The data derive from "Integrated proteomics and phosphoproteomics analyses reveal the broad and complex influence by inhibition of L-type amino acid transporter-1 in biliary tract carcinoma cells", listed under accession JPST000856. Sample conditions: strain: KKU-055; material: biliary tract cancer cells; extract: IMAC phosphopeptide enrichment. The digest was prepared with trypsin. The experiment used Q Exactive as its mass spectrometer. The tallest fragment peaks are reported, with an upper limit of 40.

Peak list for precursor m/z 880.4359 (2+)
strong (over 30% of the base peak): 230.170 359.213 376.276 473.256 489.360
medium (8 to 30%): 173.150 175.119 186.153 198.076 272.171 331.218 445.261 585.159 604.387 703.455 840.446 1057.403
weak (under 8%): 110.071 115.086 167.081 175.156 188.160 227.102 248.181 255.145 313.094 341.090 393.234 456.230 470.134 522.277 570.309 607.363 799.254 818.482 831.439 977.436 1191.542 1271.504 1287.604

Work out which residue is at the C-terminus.
K (lysine).

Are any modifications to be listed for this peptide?
Yes. Reportable: a TMT 6/10/11-plex tag on the N-terminus, phosphorylation on Y4 and a TMT 6/10/11-plex tag on K10.

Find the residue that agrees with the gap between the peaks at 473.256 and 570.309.
They sit 97.053 apart, and that matches proline (P) (residue mass 97.053).

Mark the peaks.
y1 +K[TMT6plex] = 376.276; y2 +L = 489.360; y3 +D = 604.387; y4 +V = 703.455; y5 +D = 818.482; y8 +PY[Phospho]E = 1287.604; b1 +[TMT6plex]-E = 359.213; b2 +N = 473.256; b3 +P = 570.309; b6 +Y[Phospho]ED = 1057.403; b8 +VD = 1271.504; b2-NH3 = 456.230; a1 = 331.218; a2 = 445.261; precursor-H3PO4^2 = 831.439; PY[Phospho]-CO internal = 313.094; PY[Phospho] internal = 341.090; PY[Phospho]E internal = 470.134; PY[Phospho]ED internal = 585.159; PY[Phospho]EDVD internal = 799.254; intact tag = 230.170

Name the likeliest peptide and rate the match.
[TMT6plex]-ENPY[Phospho]EDVDLK[TMT6plex] [99%]

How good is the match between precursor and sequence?
Error in ppm: +5.1 (calculated m/z 880.4314).

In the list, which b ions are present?
b1, b2, b3, b6 and b8.